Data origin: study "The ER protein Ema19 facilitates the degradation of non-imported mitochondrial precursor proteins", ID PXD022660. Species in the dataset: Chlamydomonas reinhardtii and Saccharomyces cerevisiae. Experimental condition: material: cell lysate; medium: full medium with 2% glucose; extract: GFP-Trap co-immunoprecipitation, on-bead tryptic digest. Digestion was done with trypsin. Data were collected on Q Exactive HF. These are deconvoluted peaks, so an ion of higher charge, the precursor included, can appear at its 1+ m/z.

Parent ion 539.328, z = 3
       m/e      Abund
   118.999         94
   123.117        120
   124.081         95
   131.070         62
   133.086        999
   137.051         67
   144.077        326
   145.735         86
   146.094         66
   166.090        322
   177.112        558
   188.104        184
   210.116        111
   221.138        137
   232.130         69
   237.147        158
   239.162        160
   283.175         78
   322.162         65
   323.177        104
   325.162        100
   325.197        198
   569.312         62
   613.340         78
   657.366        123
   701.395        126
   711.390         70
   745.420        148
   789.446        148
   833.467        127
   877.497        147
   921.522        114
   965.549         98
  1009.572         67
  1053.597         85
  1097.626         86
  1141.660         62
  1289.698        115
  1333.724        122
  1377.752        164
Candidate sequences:
1. YQLLVATLLLLAER: tentative, 60%
Observed mass: 1614.962 Da
Peak annotations: y3++ (188.104), b7 (789.446)